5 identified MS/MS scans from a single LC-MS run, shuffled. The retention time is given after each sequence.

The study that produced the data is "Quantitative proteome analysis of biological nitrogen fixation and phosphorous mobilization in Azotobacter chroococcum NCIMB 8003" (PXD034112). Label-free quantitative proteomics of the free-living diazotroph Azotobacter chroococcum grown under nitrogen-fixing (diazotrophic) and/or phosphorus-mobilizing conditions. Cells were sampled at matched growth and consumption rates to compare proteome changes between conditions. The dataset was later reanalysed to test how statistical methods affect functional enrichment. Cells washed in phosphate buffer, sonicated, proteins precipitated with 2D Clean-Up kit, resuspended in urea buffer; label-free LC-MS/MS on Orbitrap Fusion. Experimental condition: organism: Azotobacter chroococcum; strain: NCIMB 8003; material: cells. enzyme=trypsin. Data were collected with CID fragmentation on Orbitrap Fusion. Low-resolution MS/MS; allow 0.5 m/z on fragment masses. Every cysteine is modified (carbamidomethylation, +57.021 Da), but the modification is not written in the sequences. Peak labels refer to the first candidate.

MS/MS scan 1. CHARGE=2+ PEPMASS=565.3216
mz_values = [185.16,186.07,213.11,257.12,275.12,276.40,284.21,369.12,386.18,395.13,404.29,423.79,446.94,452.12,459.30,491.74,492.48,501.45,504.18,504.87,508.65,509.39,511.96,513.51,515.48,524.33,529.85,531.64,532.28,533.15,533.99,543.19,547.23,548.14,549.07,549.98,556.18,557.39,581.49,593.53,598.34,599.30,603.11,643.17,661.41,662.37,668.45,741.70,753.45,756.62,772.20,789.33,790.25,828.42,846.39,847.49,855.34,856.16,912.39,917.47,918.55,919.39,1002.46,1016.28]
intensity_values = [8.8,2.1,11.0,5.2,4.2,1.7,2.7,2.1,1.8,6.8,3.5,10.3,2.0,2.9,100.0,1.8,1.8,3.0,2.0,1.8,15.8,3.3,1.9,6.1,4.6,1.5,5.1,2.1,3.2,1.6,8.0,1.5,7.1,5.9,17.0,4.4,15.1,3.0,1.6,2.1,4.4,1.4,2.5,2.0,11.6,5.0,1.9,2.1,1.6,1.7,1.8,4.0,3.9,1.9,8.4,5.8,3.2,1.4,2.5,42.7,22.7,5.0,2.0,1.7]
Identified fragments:
- y(3), 275.12
- y(4), 404.29
- y(5), 532.28
- y(6), 661.41
- y(7), 789.33
- y(8), 846.39
- y(8)++, 423.79
- y(9), 917.47
- y(9)++, 459.30
- y(10)++, 508.65
- b(2), 213.11
- b(3), 284.21
- b(6), 598.34
- b(8), 855.34
- b(9), 912.39
- y(3)-H2O, 257.12
- a(2), 185.16
- p-H2O++, 556.18
- b(6) isotope, 599.30
- y(6) isotope, 662.37
- y(8) isotope, 847.49
- b(8) isotope, 856.16
- y(9) isotope, 918.55
Call: LVAGKEQEGAK
Certainty: confident, 99%
RT: 17.2 min

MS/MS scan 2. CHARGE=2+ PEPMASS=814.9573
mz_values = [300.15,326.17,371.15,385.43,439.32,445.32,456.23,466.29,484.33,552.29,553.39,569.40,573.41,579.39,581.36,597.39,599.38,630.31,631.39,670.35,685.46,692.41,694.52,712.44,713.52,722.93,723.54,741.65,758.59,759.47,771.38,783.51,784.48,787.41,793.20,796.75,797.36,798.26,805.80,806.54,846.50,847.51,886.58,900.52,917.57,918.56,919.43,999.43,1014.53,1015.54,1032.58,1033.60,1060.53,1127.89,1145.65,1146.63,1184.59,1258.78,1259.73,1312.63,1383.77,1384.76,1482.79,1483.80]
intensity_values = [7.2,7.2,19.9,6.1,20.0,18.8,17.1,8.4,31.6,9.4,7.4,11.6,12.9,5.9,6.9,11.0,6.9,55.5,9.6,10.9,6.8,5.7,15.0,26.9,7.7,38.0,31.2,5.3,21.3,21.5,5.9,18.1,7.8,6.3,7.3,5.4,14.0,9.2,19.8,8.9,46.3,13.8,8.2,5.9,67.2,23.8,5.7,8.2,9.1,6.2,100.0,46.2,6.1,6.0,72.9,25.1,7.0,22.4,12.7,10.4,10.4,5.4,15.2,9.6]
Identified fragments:
- y(5), 445.32
- y(6), 573.41
- y(7), 630.31
- y(8), 759.47
- y(9), 846.50
- y(10), 917.57
- y(11), 1032.58
- y(12), 1145.65
- y(13), 1258.78
- y(15)++, 722.93
- y(16)++, 758.59
- b(4), 371.15
- b(5), 484.33
- b(6), 597.39
- b(7), 712.44
- b(8), 783.51
- b(10), 999.43
- b(12), 1184.59
- b(14), 1312.63
- b(15), 1383.77
- b(15)++, 692.41
- b(16), 1482.79
- y(3)-NH3, 300.15
- y(10)-NH3, 900.52
- y(11)-H2O, 1014.53
- y(14)-H2O++, 685.46
- b(5)-H2O, 466.29
- b(6)-H2O, 579.39
- a(5), 456.23
- a(6), 569.40
- y(14)++ or b(7)-H2O, 694.52
- p-H2O++, 805.80
- y(7) isotope, 631.39
- b(7) isotope, 713.52
- b(8) isotope, 784.48
- y(9) isotope, 847.51
- y(10) isotope, 918.56
- y(11) isotope, 1033.60
- y(12) isotope, 1146.63
- y(13) isotope, 1259.73
- b(15) isotope, 1384.76
- b(16) isotope, 1483.80
Call: LAGELLDASEGKGAAVK
Certainty: confident, 99%
RT: 42.5 min

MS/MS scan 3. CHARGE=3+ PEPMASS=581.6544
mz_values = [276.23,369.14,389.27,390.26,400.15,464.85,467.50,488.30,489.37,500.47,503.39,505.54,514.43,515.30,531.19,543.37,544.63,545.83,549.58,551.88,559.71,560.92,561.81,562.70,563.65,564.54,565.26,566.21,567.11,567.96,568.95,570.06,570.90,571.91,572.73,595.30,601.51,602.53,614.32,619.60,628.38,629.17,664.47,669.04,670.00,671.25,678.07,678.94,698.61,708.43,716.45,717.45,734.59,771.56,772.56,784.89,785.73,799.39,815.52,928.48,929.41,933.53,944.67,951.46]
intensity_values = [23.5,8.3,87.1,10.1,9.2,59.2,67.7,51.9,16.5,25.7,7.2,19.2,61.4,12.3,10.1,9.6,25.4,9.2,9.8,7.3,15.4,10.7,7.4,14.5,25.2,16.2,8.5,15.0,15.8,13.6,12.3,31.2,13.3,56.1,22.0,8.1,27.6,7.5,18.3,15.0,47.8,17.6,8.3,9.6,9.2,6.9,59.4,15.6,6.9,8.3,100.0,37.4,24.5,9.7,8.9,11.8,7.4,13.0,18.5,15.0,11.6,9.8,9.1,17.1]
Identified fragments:
- y(2), 276.23
- y(3), 389.27
- y(4), 488.30
- y(5), 601.51
- y(6), 716.45
- y(7), 815.52
- y(10)++, 565.26
- b(6), 614.32
- b(8), 799.39
- b(8)++, 400.15
- b(9), 928.48
- b(9)++, 464.85
- b(10)++, 514.43
- b(11)++, 571.91
- b(12)++, 628.38
- b(13)++, 678.07
- b(15)++, 784.89
- b(13)-H2O++, 669.04
- b(14)++ or y(13)-H2O++, 734.59
- y(3) isotope, 390.26
- y(4) isotope, 489.37
- y(5) isotope, 602.53
- y(6) isotope, 717.45
Call: AGEKDLGQEVDLVITR
Certainty: probable, 95%
RT: 56.5 min

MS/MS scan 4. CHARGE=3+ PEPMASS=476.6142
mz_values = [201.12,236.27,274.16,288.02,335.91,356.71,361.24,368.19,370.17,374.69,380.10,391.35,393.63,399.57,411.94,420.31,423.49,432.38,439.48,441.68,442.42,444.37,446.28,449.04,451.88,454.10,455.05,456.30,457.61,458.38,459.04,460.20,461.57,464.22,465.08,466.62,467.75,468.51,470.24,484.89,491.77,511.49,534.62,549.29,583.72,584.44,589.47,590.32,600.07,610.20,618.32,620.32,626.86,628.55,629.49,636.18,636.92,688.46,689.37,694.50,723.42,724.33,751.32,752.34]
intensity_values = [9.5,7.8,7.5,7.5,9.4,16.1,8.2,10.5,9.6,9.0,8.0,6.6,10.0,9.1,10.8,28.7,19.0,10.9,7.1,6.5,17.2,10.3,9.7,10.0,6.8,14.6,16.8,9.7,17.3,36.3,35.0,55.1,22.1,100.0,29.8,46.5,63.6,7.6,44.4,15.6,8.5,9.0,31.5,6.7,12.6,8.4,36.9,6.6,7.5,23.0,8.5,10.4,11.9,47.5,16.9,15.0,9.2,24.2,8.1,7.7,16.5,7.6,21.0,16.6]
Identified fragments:
- y(3), 361.24
- y(4), 460.20
- y(5), 589.47
- y(6), 688.46
- b(3), 370.17
- b(8)++, 420.31
- b(9)++, 484.89
- b(10)++, 534.62
- y(5) isotope, 590.32
- y(6) isotope, 689.37
Call: GRREGAIVEVVSR
Certainty: confident, 99%
RT: 29.4 min

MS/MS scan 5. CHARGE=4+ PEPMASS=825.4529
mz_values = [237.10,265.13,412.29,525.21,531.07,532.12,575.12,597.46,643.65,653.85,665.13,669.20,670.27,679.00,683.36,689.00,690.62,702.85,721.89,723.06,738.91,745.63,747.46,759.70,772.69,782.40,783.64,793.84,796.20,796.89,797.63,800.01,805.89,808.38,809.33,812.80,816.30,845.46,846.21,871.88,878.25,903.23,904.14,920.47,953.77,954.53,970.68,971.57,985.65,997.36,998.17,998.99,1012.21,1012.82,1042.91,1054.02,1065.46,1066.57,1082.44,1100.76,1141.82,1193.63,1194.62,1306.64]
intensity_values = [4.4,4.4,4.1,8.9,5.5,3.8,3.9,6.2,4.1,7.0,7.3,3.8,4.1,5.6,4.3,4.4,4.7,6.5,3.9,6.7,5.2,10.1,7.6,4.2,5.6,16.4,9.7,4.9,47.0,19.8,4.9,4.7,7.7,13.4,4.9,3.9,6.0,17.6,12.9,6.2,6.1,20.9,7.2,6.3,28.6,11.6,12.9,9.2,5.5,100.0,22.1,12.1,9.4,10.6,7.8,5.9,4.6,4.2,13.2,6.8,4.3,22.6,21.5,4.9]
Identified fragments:
- y(6), 690.62
- y(12)++, 679.00
- y(13)++, 747.46
- y(14)++, 796.20
- y(15)++, 845.46
- y(16)++, 903.23
- y(17)++, 953.77
- y(18)++, 997.36
- y(20)++, 1082.44
- y(21)+++, 745.63
- y(28)+++, 1012.21
- b(2), 265.13
- b(3), 412.29
- b(5), 669.20
- b(6), 782.40
- b(9), 1065.46
- b(11), 1193.63
- b(11)++, 597.46
- b(12), 1306.64
- b(12)++, 653.85
- a(2), 237.10
- b(11) isotope, 1194.62
Call: TYFEKLPADAGISTDVPHAPVRDQFVLLAK
Certainty: confident, 99%
RT: 64.0 min